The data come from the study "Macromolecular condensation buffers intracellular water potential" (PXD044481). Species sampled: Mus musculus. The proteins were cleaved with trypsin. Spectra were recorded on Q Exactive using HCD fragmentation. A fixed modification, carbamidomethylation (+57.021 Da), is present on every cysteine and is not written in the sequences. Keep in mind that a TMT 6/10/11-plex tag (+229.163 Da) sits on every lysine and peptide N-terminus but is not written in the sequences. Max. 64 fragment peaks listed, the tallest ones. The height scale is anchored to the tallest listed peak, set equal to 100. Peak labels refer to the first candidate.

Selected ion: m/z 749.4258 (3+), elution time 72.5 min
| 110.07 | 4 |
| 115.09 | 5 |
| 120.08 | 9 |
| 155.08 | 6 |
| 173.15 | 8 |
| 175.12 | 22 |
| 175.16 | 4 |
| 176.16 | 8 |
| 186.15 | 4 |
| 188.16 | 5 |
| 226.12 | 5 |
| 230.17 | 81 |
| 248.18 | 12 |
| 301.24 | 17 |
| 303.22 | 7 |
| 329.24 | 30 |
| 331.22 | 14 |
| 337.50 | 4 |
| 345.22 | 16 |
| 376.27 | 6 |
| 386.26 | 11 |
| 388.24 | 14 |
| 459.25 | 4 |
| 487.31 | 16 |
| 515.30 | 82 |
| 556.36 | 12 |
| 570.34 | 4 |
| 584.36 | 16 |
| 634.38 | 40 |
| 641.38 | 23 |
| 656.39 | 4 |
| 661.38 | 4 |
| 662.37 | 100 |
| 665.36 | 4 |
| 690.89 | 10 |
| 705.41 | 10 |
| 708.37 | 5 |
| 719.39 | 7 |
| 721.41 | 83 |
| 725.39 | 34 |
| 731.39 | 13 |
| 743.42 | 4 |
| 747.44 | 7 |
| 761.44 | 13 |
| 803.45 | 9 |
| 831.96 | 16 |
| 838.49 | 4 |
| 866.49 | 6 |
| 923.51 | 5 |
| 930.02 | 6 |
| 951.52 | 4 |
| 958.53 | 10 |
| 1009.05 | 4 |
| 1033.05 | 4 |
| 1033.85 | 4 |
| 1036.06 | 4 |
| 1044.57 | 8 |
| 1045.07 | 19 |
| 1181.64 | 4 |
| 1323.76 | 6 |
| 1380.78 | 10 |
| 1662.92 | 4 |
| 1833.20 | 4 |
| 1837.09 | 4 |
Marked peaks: 175.12 y1, 345.22 y3, 725.39 y7, 570.34 y9++, 1323.76 y11, 1380.78 y12, 690.89 y12++, 803.45 y14++, 1662.92 y15, 831.96 y15++, 930.02 y17++, 958.53 y18++, 331.22 b1, 388.24 b2, 584.36 b4, 641.38 b5, 866.49 b7, 923.51 b8, 761.44 b12++, 951.52 b16++, 708.37 y7-NH3, 303.22 a1, 556.36 a4, 743.42 prec-H2O+++, 230.17 tag ion
Hits: {"TGPVGPQGPSGKPGPEGLR": "99%"}
Modified residues: only the fixed ones
Intensity explained: 38%
Cleavages seen: 10 of 18
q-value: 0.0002
Protein match: Collagen alpha-1(XI) chain (Col11a1, Q61245)
Protein positions: 1390-1408
Organism: Mus musculus
Observed mass: 2245.256 Da